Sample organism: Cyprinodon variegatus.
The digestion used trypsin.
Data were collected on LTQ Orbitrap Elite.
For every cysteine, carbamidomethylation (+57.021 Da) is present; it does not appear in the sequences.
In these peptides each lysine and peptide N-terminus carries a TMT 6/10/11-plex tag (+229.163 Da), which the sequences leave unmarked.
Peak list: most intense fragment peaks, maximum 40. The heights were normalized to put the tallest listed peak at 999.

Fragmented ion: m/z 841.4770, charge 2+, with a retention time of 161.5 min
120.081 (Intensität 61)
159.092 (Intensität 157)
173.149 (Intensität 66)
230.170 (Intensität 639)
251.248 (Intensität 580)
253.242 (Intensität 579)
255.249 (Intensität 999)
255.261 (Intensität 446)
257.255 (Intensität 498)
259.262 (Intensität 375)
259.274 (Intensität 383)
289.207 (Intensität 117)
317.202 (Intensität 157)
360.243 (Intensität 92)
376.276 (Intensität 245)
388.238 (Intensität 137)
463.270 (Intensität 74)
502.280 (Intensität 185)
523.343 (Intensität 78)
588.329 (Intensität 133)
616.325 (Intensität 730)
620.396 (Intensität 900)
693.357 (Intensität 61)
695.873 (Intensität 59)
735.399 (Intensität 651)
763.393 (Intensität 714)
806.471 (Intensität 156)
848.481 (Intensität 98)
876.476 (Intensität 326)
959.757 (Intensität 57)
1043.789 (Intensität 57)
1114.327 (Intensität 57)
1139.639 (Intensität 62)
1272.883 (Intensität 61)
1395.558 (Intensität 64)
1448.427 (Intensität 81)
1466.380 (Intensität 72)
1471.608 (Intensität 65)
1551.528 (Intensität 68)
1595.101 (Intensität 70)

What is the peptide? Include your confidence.
SANNFLWPFK
Certainty: firm, 99%
Alternatives: none

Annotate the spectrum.
120.081 Imm-F; 159.092 Imm-W; 230.170 whole tag; 289.207 a1; 317.202 b1; 360.243 a2; 376.276 y1; 388.238 b2; 502.280 b3; 523.343 y2; 588.329 a4; 616.325 b4; 620.396 y3; 735.399 a5; 763.393 b5; 806.471 y4; 848.481 a6; 876.476 b6

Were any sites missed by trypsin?
Zero.

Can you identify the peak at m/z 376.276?
The identity of the m/z 376.276 peak is y1: the last residue (K), charge 1+.

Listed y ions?
y1, y2, y3 and y4.